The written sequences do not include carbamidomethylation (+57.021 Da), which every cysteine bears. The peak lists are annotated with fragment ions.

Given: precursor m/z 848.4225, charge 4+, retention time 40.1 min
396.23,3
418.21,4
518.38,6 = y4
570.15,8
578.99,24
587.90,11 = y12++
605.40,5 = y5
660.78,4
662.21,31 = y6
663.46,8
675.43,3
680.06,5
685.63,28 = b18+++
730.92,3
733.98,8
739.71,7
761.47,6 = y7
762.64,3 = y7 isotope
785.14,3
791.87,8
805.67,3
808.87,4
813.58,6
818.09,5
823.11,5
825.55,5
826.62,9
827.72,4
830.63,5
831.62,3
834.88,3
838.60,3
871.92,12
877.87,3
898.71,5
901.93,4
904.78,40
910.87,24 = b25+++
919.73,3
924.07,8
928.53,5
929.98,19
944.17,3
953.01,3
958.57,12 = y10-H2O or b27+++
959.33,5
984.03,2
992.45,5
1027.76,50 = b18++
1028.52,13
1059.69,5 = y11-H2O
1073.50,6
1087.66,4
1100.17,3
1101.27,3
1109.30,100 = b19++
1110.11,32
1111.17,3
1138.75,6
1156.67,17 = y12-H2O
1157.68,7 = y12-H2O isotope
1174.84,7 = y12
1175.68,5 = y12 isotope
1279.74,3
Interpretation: LQMSRPTVFAESHQQNQAYPTGGTVGSPFVR
Estimated confidence: probable
Modifications: none
Chemical formula: C148H228N44O46S
Precursor mass error: +1.0 ppm
Cleavages seen: 6 of 30
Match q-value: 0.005
From protein: Uncharacterized protein (Tb05.1P6.850, Q57ZP1)
Protein positions: 469-499
Species: Trypanosoma brucei
Observed mass: 3389.661 Da
Order not shown by the fragments: L1-A18, P20-T24, P28-R31

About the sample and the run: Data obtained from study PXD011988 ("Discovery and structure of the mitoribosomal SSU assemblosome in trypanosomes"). Organism of origin: Trypanosoma brucei brucei TREU927. Sample conditions: strain: TREU927; material: affinity-purified mitoribosomal small subunit assembly intermediate. Digest: trypsin. The mass spectrometer was LTQ Orbitrap Elite. Fragment m/z values are accurate only to about 0.5.